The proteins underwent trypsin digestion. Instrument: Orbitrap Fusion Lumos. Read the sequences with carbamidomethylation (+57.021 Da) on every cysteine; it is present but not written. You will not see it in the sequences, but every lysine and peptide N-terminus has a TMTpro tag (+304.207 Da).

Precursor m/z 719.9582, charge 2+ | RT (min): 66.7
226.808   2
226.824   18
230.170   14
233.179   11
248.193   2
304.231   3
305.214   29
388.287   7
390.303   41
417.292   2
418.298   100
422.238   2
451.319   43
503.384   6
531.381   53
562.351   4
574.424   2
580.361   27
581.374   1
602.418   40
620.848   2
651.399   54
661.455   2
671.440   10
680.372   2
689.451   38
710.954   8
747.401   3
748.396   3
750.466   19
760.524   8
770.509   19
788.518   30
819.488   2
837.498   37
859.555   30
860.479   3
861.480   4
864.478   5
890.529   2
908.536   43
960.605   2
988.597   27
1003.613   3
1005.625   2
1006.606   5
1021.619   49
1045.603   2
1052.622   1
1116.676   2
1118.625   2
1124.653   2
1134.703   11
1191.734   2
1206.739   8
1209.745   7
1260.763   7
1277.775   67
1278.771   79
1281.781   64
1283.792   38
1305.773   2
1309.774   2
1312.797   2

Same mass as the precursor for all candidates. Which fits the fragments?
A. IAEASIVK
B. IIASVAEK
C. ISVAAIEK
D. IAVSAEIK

Answer: B (IIASVAEK). Matched ions (b and y): 4 for A, 14 for B, 6 for C and 4 for D.

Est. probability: 0.99
Interpreted peaks:
305.214,whole tag
390.303,a1+
418.298,b1+
451.319,y1+
503.384,a2+
531.381,b2+
562.351,y2-H2O+
574.424,a3+
580.361,y2+
602.418,b3+
651.399,y3+
661.455,a4+
671.440,b4-H2O+
689.451,b4+
710.954,prec-H2O++
750.466,y4+
760.524,a5+
770.509,b5-H2O+
788.518,b5+
819.488,y5-H2O+
837.498,y5+
859.555,b6+
890.529,y6-H2O+
908.536,y6+
960.605,a7+
988.597,b7+
1003.613,y7-H2O+
1021.619,y7+